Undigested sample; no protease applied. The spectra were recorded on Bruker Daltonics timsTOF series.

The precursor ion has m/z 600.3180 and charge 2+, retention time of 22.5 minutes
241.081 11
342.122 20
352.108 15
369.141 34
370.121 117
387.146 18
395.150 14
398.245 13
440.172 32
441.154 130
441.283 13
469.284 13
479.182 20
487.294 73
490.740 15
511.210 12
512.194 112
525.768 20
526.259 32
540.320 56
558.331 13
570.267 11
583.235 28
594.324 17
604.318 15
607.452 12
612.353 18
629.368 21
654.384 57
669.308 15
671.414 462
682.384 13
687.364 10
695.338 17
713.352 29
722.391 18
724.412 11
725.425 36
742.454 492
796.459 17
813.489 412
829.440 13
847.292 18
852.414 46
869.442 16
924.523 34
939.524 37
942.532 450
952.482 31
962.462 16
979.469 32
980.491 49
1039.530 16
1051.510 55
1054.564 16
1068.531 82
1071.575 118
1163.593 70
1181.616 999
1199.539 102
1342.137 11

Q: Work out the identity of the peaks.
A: b2-NH3 241.081, b3-H2O 369.141, b3-NH3 370.121, b3 387.146, int LRQ 398.245, b4-H2O 440.172, b4-NH3 441.154, y4-H2O 469.284, y4 487.294, b9-NH3(2+) 490.740, b5-H2O 511.210, b5-NH3 512.194, b10-H2O(2+) 525.768, b10-NH3(2+) 526.259, b6-NH3 583.235, y6-NH3 654.384, y6 671.414, b7-H2O 695.338, b7 713.352, y7-NH3 725.425, y7 742.454, y8-NH3 796.459, y8 813.489, b8-NH3 852.414, b8 869.442, y9-H2O 924.523, y9 942.532, b10-NH3 1051.510, b10 1068.531, y10 1071.575

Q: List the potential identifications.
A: QEEAAALRQAL, probability 99%

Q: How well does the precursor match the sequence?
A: The expected m/z is 600.3226, making the error -7.6 ppm.

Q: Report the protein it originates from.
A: Protein mono-ADP-ribosyltransferase PARP10 (PARP10, Q53GL7), residues 673 to 683.